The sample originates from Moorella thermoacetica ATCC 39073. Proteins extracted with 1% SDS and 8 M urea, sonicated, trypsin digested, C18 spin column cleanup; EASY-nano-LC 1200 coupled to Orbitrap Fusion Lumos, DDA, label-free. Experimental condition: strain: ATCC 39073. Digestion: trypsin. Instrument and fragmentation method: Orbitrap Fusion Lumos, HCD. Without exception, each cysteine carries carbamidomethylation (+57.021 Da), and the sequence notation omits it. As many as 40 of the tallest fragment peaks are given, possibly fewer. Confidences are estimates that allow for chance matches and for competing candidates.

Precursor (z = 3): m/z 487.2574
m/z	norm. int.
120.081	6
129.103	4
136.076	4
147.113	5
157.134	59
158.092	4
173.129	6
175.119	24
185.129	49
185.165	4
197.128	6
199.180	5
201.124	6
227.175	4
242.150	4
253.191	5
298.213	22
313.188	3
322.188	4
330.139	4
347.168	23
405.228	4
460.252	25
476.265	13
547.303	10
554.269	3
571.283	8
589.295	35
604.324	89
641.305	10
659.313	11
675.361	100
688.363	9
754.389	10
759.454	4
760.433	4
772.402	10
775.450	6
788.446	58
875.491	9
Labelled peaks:
- y1, 175.119
- y3, 347.168
- y4, 460.252
- y5, 589.295
- y6, 688.363
- b2, 185.129
- b3, 322.188
- b6, 659.313
- b7, 772.402
- y1-NH3, 158.092
- y3-NH3, 330.139
- y5-H2O, 571.283
- b5-H2O, 554.269
- b6-H2O, 641.305
- b7-H2O, 754.389
- a2, 157.134
- SL-CO internal, 173.129
- SL internal, 201.124
- imm. Y, 136.076
Putative peptide: IAHSYSLVELGDR, 99%
Molecular formula: C64H102N18O21
Mass error: +2.5 ppm
Explained intensity: 46%
Neutral mass: 1458.750 Da
Order not fixed by the main ion series: I1-A2, S4-S6, G11-D12
Probably co-isolated: ALLAGAAMVR/2 at m/z 486.79, with b3 298.213, y3 405.228, y4 476.265, y5 547.303, y6 604.324, y7 675.361, y8 788.446